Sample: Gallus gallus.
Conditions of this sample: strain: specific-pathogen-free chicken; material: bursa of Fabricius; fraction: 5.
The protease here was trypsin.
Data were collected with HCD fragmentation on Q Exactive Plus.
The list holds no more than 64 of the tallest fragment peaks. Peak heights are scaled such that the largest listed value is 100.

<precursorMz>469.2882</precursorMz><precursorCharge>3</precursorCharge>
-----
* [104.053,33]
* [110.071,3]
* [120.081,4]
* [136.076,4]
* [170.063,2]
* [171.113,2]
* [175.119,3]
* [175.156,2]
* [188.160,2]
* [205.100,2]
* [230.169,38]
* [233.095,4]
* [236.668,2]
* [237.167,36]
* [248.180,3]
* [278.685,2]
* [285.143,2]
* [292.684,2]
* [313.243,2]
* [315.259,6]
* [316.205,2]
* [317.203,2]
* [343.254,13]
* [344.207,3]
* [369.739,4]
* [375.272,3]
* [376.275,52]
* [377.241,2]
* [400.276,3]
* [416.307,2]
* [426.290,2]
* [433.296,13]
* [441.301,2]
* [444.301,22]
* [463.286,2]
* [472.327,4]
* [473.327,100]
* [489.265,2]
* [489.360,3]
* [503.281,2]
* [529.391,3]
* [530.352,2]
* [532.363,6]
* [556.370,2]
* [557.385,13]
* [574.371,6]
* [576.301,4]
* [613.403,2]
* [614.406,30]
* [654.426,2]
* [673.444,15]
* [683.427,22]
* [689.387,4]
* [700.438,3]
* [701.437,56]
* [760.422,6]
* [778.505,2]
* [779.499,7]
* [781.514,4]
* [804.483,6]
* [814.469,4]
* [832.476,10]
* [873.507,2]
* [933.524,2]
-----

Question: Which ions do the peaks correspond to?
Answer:
376.275	y1 +K[TMT6plex]
473.327	y2 +P
237.167	y2^2+
574.371	y3 +T
343.254	b1 +[TMT6plex]-L
444.301	b2 +T
557.385	b3 +L
614.406	b4 +G
701.437	b5 +S
832.476	b6 +M
933.524	b7 +T
556.370	y3-H2O
278.685	y3-H2O^2+
344.207	y4-H2O^2+
426.290	b2-H2O
683.427	b5-H2O
814.469	b6-H2O
315.259	a1
416.307	a2
529.391	a3
673.444	a5
804.483	a6
463.286	precursor-H2O^3+
171.113	int LG
205.100	int MT-CO
233.095	int MT
104.053	M immonium
230.169	intact tag

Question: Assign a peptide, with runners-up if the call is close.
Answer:
  [TMT6plex]-LTLGSMTPK[TMT6plex] | confident

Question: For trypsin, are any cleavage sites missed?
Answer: Zero missed sites.